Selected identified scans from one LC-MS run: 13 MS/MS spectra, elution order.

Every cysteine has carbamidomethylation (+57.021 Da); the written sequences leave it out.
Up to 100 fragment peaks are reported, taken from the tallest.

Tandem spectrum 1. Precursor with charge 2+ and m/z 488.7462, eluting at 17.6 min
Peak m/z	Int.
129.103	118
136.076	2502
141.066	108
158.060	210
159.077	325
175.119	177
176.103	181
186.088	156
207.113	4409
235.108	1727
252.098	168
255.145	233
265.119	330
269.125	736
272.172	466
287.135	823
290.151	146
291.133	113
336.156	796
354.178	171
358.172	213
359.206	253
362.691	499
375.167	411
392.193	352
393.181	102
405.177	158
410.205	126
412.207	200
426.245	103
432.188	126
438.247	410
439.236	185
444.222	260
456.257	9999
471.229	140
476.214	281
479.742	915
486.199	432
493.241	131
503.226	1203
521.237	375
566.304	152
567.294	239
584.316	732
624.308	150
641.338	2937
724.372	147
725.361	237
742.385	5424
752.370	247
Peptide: AYTGQPSPR
Confidence in the match: 0.99
Formula: C42H65N13O14; Intensity explained: 92%; Cleavages seen: 7 of 8; Order not fixed by the main ion series: A1-Y2
Explained peaks: imm(Y) 136.076; TG-H2O internal 141.066; TG internal 159.077; y1 175.119; GQ internal 186.088; a2 207.113; b2 235.108; y2-NH3 255.145; YT internal 265.119; TGQ-H2O internal 269.125; y2 272.172; TGQ internal 287.135; b3 336.156; y3 359.206; y7-H2O++ 362.691; b4-H2O 375.167; b4 393.181; QPSP internal 410.205; y4-H2O 438.247; y4-NH3 439.236; y8-H2O++ 444.222; y4 456.257; precursor-H2O++ 479.742; a5 493.241; b5-H2O 503.226; b5 521.237; y5-H2O 566.304; y5-NH3 567.294; y5 584.316; y6-NH3 624.308; y6 641.338; y7-H2O 724.372; y7-NH3 725.361; y7 742.385

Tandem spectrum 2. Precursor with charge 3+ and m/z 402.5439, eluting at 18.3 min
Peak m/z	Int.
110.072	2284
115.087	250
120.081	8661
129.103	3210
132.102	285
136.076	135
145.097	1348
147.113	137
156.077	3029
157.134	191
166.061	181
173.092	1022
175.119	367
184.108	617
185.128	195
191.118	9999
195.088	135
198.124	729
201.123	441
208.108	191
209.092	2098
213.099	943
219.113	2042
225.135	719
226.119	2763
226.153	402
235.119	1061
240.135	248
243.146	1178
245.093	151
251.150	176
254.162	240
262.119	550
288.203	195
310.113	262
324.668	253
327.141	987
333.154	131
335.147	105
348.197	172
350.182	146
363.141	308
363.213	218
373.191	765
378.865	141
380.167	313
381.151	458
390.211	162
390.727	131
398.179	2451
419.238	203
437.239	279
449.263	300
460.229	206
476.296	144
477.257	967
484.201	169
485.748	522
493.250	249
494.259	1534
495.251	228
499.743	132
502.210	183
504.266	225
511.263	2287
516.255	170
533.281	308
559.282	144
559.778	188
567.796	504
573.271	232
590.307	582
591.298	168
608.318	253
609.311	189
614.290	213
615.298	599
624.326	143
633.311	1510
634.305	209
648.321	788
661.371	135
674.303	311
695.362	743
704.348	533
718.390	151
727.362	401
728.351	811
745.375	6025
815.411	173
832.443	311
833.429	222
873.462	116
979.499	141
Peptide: AFNKPHLANGH
Confidence in the match: 0.99
Formula: C54H80N18O14; Intensity explained: 68%; Cleavages seen: 10 of 10; Order not fixed by the main ion series: none
Explained peaks: imm(H) 110.072; imm(F) 120.081; y1 156.077; LA-CO internal 157.134; LA internal 185.128; a2 191.118; y2-H2O 195.088; y2 213.099; b2 219.113; KP internal 226.153; PH internal 235.119; NK internal 243.146; HL internal 251.150; FN internal 262.119; y3-NH3 310.113; y6++ 324.668; y3 327.141; b3 333.154; KPH internal 363.213; y7++ 373.191; y10+++ 378.865; y4-H2O 380.167; y4-NH3 381.151; y4 398.179; PHLA internal 419.238; y8++ 437.239; KPHL internal 476.296; NKPH internal 477.257; y9-NH3++ 485.748; y9++ 494.259; y5 511.263; PHLAN internal 533.281; y10-NH3++ 559.282; y10++ 567.796; PHLANG internal 590.307; y6 648.321; b6 695.362; y7-NH3 728.351; y7 745.375; y8 873.462

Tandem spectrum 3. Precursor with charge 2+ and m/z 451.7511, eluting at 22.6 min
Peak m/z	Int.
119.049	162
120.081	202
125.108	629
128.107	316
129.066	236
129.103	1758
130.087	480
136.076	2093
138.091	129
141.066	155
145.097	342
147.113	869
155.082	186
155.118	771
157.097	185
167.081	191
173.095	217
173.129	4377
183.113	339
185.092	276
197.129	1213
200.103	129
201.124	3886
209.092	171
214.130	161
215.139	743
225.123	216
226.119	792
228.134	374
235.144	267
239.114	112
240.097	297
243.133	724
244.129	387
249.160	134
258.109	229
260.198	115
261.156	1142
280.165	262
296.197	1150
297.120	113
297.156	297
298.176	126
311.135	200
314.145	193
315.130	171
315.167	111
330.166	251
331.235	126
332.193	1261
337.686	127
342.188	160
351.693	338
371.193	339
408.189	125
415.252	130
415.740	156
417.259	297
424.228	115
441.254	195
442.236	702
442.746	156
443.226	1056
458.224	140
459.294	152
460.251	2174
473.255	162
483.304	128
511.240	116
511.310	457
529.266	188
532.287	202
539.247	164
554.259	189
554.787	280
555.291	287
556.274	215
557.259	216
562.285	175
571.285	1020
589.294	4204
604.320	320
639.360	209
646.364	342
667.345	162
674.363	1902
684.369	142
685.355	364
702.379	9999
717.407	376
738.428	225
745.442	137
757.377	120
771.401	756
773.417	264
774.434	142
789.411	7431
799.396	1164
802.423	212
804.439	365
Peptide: LSLEQANK
Confidence in the match: 0.99
Formula: C38H67N11O14; Intensity explained: 68%; Cleavages seen: 7 of 7; Order not fixed by the main ion series: none
Explained peaks: y1-H2O 129.103; y1-NH3 130.087; y1 147.113; a2 173.129; b2-H2O 183.113; QA internal 200.103; b2 201.124; LE-CO internal 215.139; LE-H2O internal 225.123; EQ-H2O internal 240.097; LE internal 243.133; y2-NH3 244.129; EQ internal 258.109; y2 261.156; b3-H2O 296.197; QAN internal 314.145; y3-NH3 315.167; SLE internal 330.166; y3 332.193; y6++ 351.693; LEQ internal 371.193; precursor-H2O++ 442.746; y4-NH3 443.226; SLEQ internal 458.224; y4 460.251; y5-H2O 571.285; y5 589.294; y6-H2O 684.369; y6-NH3 685.355; y6 702.379; y7-H2O 771.401; y7 789.411

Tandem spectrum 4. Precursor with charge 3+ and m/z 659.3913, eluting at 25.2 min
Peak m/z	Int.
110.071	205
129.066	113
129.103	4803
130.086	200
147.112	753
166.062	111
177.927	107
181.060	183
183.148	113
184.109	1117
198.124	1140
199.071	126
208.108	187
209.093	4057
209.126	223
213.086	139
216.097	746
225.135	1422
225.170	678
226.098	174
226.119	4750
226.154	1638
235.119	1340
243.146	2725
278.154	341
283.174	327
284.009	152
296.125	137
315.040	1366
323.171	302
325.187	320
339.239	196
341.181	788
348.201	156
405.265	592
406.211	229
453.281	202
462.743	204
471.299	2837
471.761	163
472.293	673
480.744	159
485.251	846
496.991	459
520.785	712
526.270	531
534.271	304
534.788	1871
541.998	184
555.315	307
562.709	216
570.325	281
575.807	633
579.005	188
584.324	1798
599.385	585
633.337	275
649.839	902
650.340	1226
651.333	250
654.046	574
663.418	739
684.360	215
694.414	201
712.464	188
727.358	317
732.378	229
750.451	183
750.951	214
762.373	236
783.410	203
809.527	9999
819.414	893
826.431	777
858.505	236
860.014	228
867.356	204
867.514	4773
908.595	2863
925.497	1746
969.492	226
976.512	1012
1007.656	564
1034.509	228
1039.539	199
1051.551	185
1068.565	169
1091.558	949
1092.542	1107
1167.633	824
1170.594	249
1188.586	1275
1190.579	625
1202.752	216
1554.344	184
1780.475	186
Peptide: NKPHLANGHVVPIKPQVK
Confidence in the match: 0.99
Formula: C90H150N28O22; Intensity explained: 59%; Cleavages seen: 9 of 17; Order not fixed by the main ion series: N1-K2, P3-H4, L5-H9, P15-V17
Explained peaks: imm(H) 110.071; y1-H2O 129.103; y1-NH3 130.086; y1 147.112; b2-H2O 225.135; b2-NH3 226.119; PH internal 235.119; b2 243.146; b3-NH3 323.171; PQV internal 325.187; PIK internal 339.239; PHL internal 348.201; y7++ 405.265; y4-H2O 453.281; y4 471.299; b9++ 485.251; b10-NH3++ 526.270; b10++ 534.788; b11-NH3++ 575.807; b11++ 584.324; y5 599.385; PIKPQV internal 663.418; y6 712.464; y14++ 750.451; y14++ iso1 750.951; y7 809.527; y16++ 867.514; y8 908.595; b9 969.492; y9 1007.656; b10-NH3 1051.551; b10 1068.565; b11 1167.633
Probable second peptide in the scan: KPDTIEVQQMK, 2+, precursor 658.85. Ions: b2 226.154; y2 278.154; b3 341.181; y3 406.211; y4 534.271; b5 555.315; y5 633.337; y8 976.512; b9 1039.539; y10 1188.586

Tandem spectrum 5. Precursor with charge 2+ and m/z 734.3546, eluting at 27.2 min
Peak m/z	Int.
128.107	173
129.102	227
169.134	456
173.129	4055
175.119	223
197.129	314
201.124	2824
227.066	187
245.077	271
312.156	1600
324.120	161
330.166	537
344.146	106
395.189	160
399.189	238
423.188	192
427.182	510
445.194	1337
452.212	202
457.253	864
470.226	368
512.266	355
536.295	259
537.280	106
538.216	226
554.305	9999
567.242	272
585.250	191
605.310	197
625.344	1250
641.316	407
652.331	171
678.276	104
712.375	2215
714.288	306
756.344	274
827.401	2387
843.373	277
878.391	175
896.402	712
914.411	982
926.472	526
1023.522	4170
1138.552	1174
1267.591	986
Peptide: TVEDPVDSAPPGQR
Confidence in the match: 0.90
Formula: C61H98N18O24; Intensity explained: 93%; Cleavages seen: 10 of 13; Order not fixed by the main ion series: T1-V2, P11-Q13
Explained peaks: PV-CO internal 169.134; a2 173.129; y1 175.119; PV internal 197.129; b2 201.124; ED-H2O internal 227.066; ED internal 245.077; b3-H2O 312.156; b3 330.166; VED internal 344.146; PVDS internal 399.189; b4-H2O 427.182; b4 445.194; y4 457.253; PVDSA internal 470.226; y10++ 512.266; y5-NH3 537.280; y5 554.305; y6 625.344; b6 641.316; y7 712.375; b7 756.344; y8 827.401; b8 843.373; b9-H2O 896.402; b9 914.411; y9 926.472; y10 1023.522; y11 1138.552; y12 1267.591

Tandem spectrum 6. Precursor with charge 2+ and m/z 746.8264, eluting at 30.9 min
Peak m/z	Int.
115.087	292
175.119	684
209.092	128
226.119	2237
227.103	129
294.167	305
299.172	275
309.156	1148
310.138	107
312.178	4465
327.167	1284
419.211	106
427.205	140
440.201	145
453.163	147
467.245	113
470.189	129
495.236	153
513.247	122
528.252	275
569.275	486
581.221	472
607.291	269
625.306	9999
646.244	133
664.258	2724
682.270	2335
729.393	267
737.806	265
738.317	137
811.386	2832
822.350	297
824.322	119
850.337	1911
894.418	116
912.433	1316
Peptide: (-17.03)-QDEPQTWPTDHR
Confidence in the match: 0.99
Formula: C64H89N19O23; Intensity explained: 94%; Cleavages seen: 9 of 11; Order not fixed by the main ion series: Q1-E3
Explained peaks: y1 175.119; EP-H2O internal 209.092; PQ internal 226.119; EP internal 227.103; y2-H2O 294.167; PQT-H2O internal 309.156; y2 312.178; PQT internal 327.167; y3 427.205; b4 453.163; DEPQ internal 470.189; PQTW internal 513.247; y4 528.252; y9++ 569.275; b5 581.221; y5-H2O 607.291; y5 625.306; b6-H2O 664.258; b6 682.270; precursor-NH3++ 738.317; y6 811.386; b7-H2O 850.337; y7-H2O 894.418; y7 912.433

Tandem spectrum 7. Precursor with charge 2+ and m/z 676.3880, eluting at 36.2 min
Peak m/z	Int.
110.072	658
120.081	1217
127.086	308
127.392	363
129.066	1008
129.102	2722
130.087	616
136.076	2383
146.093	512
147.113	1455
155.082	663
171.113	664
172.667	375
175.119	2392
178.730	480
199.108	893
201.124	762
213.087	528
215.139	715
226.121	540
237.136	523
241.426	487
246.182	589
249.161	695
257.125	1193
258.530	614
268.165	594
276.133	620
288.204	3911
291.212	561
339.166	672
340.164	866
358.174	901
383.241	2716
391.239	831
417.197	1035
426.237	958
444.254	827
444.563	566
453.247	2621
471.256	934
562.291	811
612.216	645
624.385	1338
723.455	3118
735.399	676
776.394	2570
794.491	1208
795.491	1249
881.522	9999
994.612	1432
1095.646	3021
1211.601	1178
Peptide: AGQTLSAVQLHVK
Confidence in the match: 0.99
Formula: C59H102N18O18; Intensity explained: 56%; Cleavages seen: 10 of 12; Order not fixed by the main ion series: A1-G2, Q9-L10
Explained peaks: imm(H) 110.072; b2 129.066; y1-H2O 129.102; y1-NH3 130.087; y1 147.113; AV internal 171.113; LS internal 201.124; TL internal 215.139; HV internal 237.136; y2 246.182; b3 257.125; b4-H2O 340.164; b4 358.174; y3 383.241; b5-H2O 453.247; b5 471.256; y5 624.385; y6 723.455; y7 794.491; y8 881.522; y9 994.612; y10 1095.646

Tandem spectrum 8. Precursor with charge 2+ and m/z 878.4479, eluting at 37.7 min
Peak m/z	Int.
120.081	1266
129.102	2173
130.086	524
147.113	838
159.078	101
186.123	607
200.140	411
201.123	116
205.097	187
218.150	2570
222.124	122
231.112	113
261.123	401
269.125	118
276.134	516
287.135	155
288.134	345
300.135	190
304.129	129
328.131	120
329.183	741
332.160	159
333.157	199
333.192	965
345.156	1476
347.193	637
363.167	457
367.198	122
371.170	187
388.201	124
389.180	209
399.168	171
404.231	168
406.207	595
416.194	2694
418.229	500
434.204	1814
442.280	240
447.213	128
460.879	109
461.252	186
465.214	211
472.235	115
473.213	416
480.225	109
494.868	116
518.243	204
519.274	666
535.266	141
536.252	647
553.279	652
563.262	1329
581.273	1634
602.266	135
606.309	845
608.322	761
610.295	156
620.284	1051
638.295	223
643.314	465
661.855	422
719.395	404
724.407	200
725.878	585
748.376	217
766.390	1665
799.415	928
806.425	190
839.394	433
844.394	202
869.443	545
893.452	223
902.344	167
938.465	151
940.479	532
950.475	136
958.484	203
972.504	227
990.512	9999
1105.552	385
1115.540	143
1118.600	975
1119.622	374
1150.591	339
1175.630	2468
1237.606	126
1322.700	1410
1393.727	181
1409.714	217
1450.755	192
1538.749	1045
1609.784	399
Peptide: SAFGAFGKPSSLSTAEAK
Confidence in the match: 0.99
Formula: C78H122N20O26; Intensity explained: 84%; Cleavages seen: 16 of 17; Order not fixed by the main ion series: S1-A2
Explained peaks: imm(F) 120.081; y1-H2O 129.102; y1-NH3 130.086; y1 147.113; b2 159.078; GK internal 186.123; y2-H2O 200.140; y2-NH3 201.123; FG internal 205.097; y2 218.150; AFG internal 276.134; b3-H2O 288.134; y3-H2O 329.183; GAFG internal 333.157; FGK internal 333.192; b4-H2O 345.156; y3 347.193; b4 363.167; AFGK internal 404.231; a5 406.207; b5-H2O 416.194; y4 418.229; b5 434.204; y5 519.274; a6 553.279; b6-H2O 563.262; b6 581.273; y6 606.309; a7 610.295; b7-H2O 620.284; b7 638.295; y13++ 661.855; y7 719.395; y15++ 725.878; b8-H2O 748.376; b8 766.390; y16++ 799.415; y8 806.425; precursor-H2O++ 869.443; y9 893.452; b10 950.475; y10-H2O 972.504; y10 990.512; y11 1118.600; b12 1150.591; y12 1175.630; y13 1322.700; y14 1393.727; b15 1409.714; y15 1450.755; b16 1538.749; b17 1609.784

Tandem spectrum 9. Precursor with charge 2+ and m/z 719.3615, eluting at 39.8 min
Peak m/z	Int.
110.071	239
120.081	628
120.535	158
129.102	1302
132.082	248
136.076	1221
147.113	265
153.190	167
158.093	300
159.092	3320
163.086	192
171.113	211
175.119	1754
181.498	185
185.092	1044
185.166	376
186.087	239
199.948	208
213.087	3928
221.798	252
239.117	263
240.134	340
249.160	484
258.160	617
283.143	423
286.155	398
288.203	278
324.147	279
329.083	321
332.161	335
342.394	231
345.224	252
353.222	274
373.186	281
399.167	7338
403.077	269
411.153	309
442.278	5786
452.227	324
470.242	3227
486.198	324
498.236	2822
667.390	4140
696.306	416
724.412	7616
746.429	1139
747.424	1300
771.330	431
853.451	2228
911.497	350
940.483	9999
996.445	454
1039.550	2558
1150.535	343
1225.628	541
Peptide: PDWVSEGPQPGLR
Confidence in the match: 0.99
Formula: C64H96N18O20; Intensity explained: 82%; Cleavages seen: 10 of 12; Order not fixed by the main ion series: P1-D2, P8-Q9
Explained peaks: y1-NH3 158.093; imm(W) 159.092; GL internal 171.113; y1 175.119; a2 185.092; b2 213.087; WV-CO internal 258.160; WV internal 286.155; y2 288.203; y3 345.224; WVS internal 373.186; b3 399.167; y4 442.278; a4 470.242; b4 498.236; y6 667.390; b6-H2O 696.306; y7 724.412; b7 771.330; y8 853.451; y9 940.483; b9 996.445; y10 1039.550; y11 1225.628

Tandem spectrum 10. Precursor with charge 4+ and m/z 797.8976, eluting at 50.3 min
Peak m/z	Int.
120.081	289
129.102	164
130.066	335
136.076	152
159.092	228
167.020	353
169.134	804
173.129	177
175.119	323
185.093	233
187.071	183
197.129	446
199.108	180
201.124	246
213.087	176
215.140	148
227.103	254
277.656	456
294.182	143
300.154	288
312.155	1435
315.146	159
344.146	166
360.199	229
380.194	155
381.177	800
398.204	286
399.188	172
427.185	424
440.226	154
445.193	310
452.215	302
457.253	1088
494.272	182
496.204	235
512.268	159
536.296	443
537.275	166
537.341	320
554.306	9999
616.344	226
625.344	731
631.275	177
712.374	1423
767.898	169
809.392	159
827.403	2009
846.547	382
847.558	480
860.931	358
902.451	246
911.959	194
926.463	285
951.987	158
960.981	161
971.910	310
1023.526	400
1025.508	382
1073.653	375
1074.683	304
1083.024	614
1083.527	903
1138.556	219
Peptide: SPFFSPIHLHSNVAWTVEDPVDSAPPGQR isolated at M+1
Confidence in the match: 0.90
Formula: C145H211N39O43; Intensity explained: 78%; Cleavages seen: 14 of 28; Order not fixed by the main ion series: S1-P2, F3-A14, T16-V17, G27-Q28
Explained peaks: imm(F) 120.081; imm(W) 159.092; PV-CO internal 169.134; TV-CO internal 173.129; y1 175.119; b2 185.093; PV internal 197.129; TV internal 201.124; DP internal 213.087; y5++ 277.656; DPV internal 312.155; VED internal 344.146; y3 360.199; PPGQ internal 380.194; PVDS internal 399.188; DPVD internal 427.185; y4-NH3 440.226; TVED internal 445.193; y4 457.253; y10++ 512.268; y5-NH3 537.275; y5 554.306; y6 625.344; y7 712.374; b14++ 767.898; y8-H2O 809.392; y8 827.403; b15++ 860.931; b16-H2O++ 902.451; y9 926.463; b17-H2O++ 951.987; b17++ 960.981; y10 1023.526; b18++ 1025.508; b19++ 1083.024; b19++ iso1 1083.527; y11 1138.556

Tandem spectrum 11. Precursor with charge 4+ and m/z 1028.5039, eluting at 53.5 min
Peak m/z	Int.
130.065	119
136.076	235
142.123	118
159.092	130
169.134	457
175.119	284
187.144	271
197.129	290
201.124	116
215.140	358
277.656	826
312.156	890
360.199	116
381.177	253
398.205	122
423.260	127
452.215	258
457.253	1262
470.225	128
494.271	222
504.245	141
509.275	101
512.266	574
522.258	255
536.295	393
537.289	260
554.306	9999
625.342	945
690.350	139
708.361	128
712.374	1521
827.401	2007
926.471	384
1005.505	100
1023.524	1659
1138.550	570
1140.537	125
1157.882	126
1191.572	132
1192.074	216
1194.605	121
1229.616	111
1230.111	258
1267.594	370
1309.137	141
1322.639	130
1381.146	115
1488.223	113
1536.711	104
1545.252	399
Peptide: ITGSYSVSESPFFSPIHLHSNVAWTVEDPVDSAPPGQR
Confidence in the match: 0.90
Formula: C185H272N48O59; Intensity explained: 86%; Cleavages seen: 16 of 37; Order not fixed by the main ion series: I1-T2, G3-Y5, S6-V7, S8-A23, T25-V26, G36-Q37
Explained peaks: imm(Y) 136.076; imm(W) 159.092; y1 175.119; a2 187.144; b2-H2O 197.129; TV internal 201.124; b2 215.140; y5++ 277.656; DPV internal 312.156; y3 360.199; y4 457.253; PVDSA internal 470.225; b5-H2O 504.245; y10++ 512.266; b5 522.258; y5 554.306; y6 625.342; b7-H2O 690.350; b7 708.361; y7 712.374; y8 827.401; y9 926.471; y10-H2O 1005.505; y10 1023.524; y11 1138.550; b23++ 1229.616; b23++ iso1 1230.111; y12 1267.594; b24++ 1322.639

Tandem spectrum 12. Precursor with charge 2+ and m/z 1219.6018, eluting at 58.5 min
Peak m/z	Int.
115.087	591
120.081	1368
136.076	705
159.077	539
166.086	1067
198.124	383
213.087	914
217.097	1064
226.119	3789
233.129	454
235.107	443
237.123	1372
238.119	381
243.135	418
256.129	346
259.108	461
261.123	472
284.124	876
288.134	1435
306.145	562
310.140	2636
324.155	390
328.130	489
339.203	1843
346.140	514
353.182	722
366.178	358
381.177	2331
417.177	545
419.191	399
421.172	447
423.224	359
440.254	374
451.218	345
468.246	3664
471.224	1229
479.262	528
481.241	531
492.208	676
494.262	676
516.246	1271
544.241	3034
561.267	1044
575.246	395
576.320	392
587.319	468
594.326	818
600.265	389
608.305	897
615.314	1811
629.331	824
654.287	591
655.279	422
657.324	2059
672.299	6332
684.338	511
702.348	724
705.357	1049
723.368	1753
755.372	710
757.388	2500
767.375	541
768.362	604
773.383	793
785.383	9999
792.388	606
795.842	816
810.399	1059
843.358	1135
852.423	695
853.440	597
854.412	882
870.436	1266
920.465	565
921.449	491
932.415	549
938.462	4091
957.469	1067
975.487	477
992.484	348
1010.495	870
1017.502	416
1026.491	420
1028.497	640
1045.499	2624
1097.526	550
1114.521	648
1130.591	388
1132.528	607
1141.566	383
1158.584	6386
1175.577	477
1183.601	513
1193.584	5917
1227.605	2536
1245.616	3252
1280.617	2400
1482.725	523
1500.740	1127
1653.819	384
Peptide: IPPDAYQPYLSPGTPQLEFSAF
Confidence in the match: 0.99
Formula: C116H164N24O34; Intensity explained: 73%; Cleavages seen: 13 of 21; Order not fixed by the main ion series: I1-D4, P8-Y9, P12-T14, P15-L17
Explained peaks: imm(F) 120.081; imm(Y) 136.076; GT internal 159.077; y1 166.086; QP-CO internal 198.124; PD internal 213.087; QP internal 226.119; PY-CO internal 233.129; AY internal 235.107; y2 237.123; PGT-H2O internal 238.119; LE internal 243.135; PGT internal 256.129; PY internal 261.123; PDA internal 284.124; y3-H2O 306.145; PPD internal 310.140; y3 324.155; PQL internal 339.203; PGTP internal 353.182; PPDA internal 381.177; b4 423.224; TPQL internal 440.254; PQLE internal 468.246; y4 471.224; PGTPQ internal 481.241; b5 494.262; PPDAY internal 544.241; PDAYQ internal 575.246; PGTPQL internal 594.326; y5 600.265; PQLEF internal 615.314; a6 629.331; b6 657.324; PPDAYQ internal 672.299; PQLEFS internal 702.348; a7 757.388; b7-H2O 767.375; b7-NH3 768.362; b7 785.383; y8 938.462; a9 1017.502; b9 1045.499; a10 1130.591; b10-NH3 1141.566; b10 1158.584; y11-H2O 1175.577; y11 1193.584; b11-H2O 1227.605; b11 1245.616; y12 1280.617; b14-H2O 1482.725; b14 1500.740; y15 1653.819

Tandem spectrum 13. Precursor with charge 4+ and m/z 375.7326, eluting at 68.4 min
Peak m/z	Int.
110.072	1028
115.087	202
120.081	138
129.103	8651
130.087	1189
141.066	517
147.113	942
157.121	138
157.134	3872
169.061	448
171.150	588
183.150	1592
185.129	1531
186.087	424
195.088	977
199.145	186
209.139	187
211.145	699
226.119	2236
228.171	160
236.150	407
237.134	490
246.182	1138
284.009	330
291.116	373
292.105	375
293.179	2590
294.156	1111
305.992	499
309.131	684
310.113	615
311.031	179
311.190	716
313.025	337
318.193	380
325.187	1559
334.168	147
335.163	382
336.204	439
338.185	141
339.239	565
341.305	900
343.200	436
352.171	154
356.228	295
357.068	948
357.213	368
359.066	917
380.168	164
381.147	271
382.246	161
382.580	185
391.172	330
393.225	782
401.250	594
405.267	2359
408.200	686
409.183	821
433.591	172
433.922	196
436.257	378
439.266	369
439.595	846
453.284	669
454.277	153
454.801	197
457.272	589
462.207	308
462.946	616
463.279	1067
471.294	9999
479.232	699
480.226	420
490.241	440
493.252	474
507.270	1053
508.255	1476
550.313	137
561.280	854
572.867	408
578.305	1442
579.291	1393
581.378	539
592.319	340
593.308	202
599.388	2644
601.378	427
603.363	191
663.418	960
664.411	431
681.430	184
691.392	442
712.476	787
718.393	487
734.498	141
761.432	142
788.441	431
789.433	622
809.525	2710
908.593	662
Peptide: LANGHVVPIKPQVK
Confidence in the match: 0.99
Formula: C69H118N20O17; Intensity explained: 59%; Cleavages seen: 12 of 13; Order not fixed by the main ion series: P11-Q12
Explained peaks: imm(H) 110.072; y1-H2O 129.103; y1-NH3 130.087; y1 147.113; a2 157.134; b2 185.129; y2-H2O 228.171; y4++ 236.150; y2 246.182; GHV internal 294.156; NGH internal 309.131; PQV internal 325.187; HVV internal 336.204; b4-H2O 338.185; PIK internal 339.239; y3-H2O 356.228; y3-NH3 357.213; ANGH internal 380.168; y10+++ 382.246; y10+++ iso1 382.580; GHVV internal 393.225; y11+++ 401.250; y7++ 405.267; NGHV internal 408.200; y12+++ 439.266; y4-H2O 453.284; y8++ 454.801; y13+++ 462.946; y4 471.294; b5 493.252; y10++ 572.867; b6 592.319; y5 599.388; y11++ 601.378; PIKPQV internal 663.418; b7 691.392; y6 712.476; b8 788.441; y7 809.525; y8 908.593

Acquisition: organism=Homo sapiens. Spectra were acquired by HCD fragmentation.